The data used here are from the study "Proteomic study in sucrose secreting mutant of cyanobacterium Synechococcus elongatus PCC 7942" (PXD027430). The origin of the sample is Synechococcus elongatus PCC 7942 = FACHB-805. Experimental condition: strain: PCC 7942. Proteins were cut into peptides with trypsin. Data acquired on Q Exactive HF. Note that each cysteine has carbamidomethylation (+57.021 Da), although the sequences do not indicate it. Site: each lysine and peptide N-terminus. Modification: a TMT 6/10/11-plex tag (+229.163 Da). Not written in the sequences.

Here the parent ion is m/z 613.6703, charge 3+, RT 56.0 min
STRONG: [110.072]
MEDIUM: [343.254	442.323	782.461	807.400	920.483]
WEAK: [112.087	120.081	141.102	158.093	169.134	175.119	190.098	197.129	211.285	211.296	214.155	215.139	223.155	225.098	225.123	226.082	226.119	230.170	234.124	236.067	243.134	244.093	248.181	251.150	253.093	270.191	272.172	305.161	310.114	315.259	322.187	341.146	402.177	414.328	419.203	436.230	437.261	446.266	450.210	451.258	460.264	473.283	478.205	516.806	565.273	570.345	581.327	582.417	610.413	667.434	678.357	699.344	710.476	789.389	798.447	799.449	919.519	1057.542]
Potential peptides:
  LVPAGDHIEIENFR | 0.99
Modifications: only the fixed ones; Elemental formula: C80[13C]4H132N21[15N]O24; Monoisotopic mass: 1837.9889 Da; Mass error: +0.1 ppm; Explained intensity: 89%; Backbone bonds with an ion: 12 of 13; Neutral mass: 1837.989 Da; Stretches of unproven order: P3-A4
Fragment matches: 175.119 y(1); 322.187 y(2); 436.230 y(3); 565.273 y(4); 678.357 y(5); 807.400 y(6); 920.483 y(7); 1057.542 y(8); 699.344 y(12)++; 343.254 b(1); 442.323 b(2); 610.413 b(4); 667.434 b(5); 782.461 b(6); 919.519 b(7); 460.264 b(7)++; 516.806 b(8)++; 581.327 b(9)++; 158.093 y(1)-NH3; 305.161 y(2)-NH3; 419.203 y(3)-NH3; 789.389 y(6)-H2O; 451.258 b(7)-H2O++; 315.259 a(1); 414.328 a(2); 582.417 a(4); 169.134 int VP-CO; 197.129 int VP; 215.139 int IE-CO; 223.155 int HI-CO; 225.098 int DH-CO; 225.123 int IE-H2O; 226.082 int EN-H2O; 226.119 int PAG; 243.134 int IE; 244.093 int EN; 251.150 int HI; 253.093 int DH; 310.114 int GDH; 341.146 int PAGD; 478.205 int PAGDH; 110.072 immonium H; 112.087 immonium R-NH3; 120.081 immonium F; 230.170 intact tag